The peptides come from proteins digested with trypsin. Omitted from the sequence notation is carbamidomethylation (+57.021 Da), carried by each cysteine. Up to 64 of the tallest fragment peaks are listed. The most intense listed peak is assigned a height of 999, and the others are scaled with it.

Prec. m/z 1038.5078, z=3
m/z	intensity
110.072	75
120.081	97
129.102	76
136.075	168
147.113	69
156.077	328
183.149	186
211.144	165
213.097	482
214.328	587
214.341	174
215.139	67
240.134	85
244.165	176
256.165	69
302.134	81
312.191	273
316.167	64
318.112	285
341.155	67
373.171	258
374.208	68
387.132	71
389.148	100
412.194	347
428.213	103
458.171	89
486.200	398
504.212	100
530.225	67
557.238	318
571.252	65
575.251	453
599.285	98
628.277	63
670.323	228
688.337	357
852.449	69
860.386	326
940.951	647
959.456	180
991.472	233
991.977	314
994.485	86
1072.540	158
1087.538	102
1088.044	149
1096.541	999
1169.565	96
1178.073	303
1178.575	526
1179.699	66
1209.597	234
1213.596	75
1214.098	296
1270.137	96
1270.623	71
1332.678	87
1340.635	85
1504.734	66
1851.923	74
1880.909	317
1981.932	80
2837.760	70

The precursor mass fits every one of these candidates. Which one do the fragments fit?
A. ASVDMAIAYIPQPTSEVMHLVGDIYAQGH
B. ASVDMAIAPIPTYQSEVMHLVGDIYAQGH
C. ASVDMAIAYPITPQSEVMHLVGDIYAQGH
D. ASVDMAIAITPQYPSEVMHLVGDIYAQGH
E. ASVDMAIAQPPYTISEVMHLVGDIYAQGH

(C)

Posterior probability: 99%
Peak labels:
156.077 y1
213.097 y2
341.155 y3
412.194 y4
860.386 y8
959.456 y9
1072.540 y10
1209.597 y11
1340.635 y12
1880.909 y17
940.951 y17^2
1981.932 y18
991.472 y18^2
1096.541 y20^2
1178.073 y21^2
373.171 b4
504.212 b5
575.251 b6
688.337 b7
1213.596 b23^2
1270.137 b24^2
1087.538 y20-18^2
1169.565 y21-17^2
240.134 b3-18
486.200 b5-18
557.238 b6-18
670.323 b7-18
183.149 PI-28 internal
211.144 PI internal
215.139 IT internal
256.165 AIA internal
302.134 SVD internal
312.191 PIT internal
316.167 MAI internal
318.112 DMA internal
374.208 YPI internal
110.072 imm H
136.075 imm Y
991.977 y18^2+i
1088.044 y20-18^2+i
1178.575 y21^2+i